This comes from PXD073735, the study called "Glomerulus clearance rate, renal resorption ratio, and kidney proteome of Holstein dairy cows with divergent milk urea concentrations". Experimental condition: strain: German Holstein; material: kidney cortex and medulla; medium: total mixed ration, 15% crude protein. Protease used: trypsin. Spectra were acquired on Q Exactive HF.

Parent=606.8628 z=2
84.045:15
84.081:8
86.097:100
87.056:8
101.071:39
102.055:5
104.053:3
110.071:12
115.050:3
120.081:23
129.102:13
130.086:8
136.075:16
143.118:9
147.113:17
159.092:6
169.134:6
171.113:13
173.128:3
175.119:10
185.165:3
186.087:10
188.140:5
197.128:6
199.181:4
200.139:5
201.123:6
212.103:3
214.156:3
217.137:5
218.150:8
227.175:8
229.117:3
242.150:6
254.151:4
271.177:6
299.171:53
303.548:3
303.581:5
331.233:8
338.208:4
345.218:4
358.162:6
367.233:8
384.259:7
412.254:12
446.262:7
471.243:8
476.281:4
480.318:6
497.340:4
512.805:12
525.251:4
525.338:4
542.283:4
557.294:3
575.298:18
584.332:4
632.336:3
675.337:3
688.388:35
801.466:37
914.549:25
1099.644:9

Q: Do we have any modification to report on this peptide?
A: No reportable modification.

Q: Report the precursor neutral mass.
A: Taking the proton mass 1.00728 off the m/z and then multiplying by 2 gives 1211.711 Da.

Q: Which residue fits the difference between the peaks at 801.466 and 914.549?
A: The spacing comes out at 113.083. That corresponds to leucine or isoleucine (L/I), residue mass 113.084.

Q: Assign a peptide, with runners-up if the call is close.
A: LGQLLLEDIAK (confidence 99%)

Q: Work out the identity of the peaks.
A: E-H2O immonium 84.045 | K-NH3 immonium 84.081 | L/I immonium 86.097 | Q immonium 101.071 | E immonium 102.055 | y1-H2O 129.102 | y1-NH3 130.086 | a2 143.118 | y1 147.113 | b2 171.113 | int GQ 186.087 | int LL-CO 199.181 | y2-H2O 200.139 | y2-NH3 201.123 | int QL-CO 214.156 | y2 218.150 | int LL 227.175 | int DI 229.117 | int QL 242.150 | a3 271.177 | b3 299.171 | y3 331.233 | int LED 358.162 | a4 384.259 | b4 412.254 | y4 446.262 | int LLED 471.243 | a5 497.340 | y9-H2O++ 512.805 | b5 525.338 | y5-H2O 557.294 | y5 575.298 | y6 688.388 | y7 801.466 | y8 914.549 | y10 1099.644